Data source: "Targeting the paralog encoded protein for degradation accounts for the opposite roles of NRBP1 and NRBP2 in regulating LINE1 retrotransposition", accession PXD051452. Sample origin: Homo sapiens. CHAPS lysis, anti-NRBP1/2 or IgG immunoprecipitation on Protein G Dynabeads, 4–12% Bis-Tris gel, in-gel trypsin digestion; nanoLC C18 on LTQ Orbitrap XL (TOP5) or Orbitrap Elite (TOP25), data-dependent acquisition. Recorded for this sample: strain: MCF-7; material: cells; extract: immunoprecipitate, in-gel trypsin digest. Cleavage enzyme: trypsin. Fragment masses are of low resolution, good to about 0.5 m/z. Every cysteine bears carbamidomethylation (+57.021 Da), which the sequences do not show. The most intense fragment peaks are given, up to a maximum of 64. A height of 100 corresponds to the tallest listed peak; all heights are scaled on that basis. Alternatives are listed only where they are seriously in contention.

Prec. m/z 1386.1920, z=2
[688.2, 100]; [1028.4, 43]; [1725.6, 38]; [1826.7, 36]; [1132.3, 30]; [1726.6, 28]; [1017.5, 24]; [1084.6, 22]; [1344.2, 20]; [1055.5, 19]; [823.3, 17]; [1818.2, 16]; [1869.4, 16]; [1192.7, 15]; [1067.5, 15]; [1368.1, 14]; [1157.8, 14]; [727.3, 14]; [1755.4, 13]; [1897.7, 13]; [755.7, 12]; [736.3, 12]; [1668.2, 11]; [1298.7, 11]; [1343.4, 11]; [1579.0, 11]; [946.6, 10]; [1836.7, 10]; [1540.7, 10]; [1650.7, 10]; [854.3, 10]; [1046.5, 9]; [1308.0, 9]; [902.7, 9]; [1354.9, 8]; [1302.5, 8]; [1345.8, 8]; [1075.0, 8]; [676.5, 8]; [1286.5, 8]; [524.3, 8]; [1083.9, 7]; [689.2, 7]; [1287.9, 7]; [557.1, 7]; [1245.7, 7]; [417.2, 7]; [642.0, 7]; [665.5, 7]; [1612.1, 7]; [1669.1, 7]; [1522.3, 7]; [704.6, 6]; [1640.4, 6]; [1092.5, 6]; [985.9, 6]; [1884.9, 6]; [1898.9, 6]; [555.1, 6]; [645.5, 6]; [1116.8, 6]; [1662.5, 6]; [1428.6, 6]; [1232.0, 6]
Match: SIWAFGPDATGPNILVDDTLPSE(me)VDK - 65%; or SIWAFGPDATGPNILVDDTLPSEVD(me)K - 20%
The fragments leave the site open.
Protein: 116 kDa U5 small nuclear ribonucleoprotein component (EFTUD2, Q15029)
Protein positions: 731-756
Measured neutral mass: 2770.369 Da
Ions assigned, assuming the first: y6 = 688.2, b10-H2O = 1028.4, y16 = 1725.6, y17 = 1826.7, y10 = 1132.3, y16 isotope = 1726.6, y9 = 1017.5, y20^2 = 1055.5, y22^2 = 1157.8, y18 = 1897.7, b15 = 1540.7, y15-H2O = 1650.7, y16-H2O^2 = 854.3, y21-H2O^2 = 1075.0, y21^2 = 1083.9, y6 isotope = 689.2, y18 isotope = 1898.9